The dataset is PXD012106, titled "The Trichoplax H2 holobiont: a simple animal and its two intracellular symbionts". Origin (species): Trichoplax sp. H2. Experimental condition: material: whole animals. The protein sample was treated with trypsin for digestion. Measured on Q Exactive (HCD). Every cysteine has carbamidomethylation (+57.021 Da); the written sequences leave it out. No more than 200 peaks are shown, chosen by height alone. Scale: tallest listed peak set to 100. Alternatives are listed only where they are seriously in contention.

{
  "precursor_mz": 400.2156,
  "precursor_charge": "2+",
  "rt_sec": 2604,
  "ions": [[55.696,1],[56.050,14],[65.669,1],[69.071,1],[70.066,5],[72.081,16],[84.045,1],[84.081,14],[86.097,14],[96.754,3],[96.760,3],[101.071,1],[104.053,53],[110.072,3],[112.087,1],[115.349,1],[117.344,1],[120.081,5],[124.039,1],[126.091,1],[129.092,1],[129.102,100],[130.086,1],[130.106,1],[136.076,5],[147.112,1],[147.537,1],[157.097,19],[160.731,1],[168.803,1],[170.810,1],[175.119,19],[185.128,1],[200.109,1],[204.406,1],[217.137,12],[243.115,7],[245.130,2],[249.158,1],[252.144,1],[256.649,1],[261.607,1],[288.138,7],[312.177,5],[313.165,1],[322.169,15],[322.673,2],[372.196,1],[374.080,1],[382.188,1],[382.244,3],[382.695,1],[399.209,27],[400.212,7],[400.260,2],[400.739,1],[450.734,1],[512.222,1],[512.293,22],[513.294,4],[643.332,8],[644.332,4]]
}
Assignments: 175.119 (y1 +R) | 312.177 (y2 +H) | 512.293 (y4 +LS) | 256.649 (y4++) | 643.332 (y5 +M) | 322.169 (y5++) | 157.097 (b2 +GV) | 288.138 (b3 +M) | 382.188 (y3-NH3) | 129.102 (a2) | 400.212 (precursor++) | 217.137 (int ML-CO) | 245.130 (int ML) | 72.081 (immonium V) | 86.097 (immonium L/I) | 104.053 (immonium M) | 110.072 (immonium H) | 112.087 (immonium R-NH3) | 130.106 (a2 isotope) | 322.673 (y5++ isotope) | 513.294 (y4 isotope) | 644.332 (y5 isotope)
Leading candidate: GVMLSHR [moderate]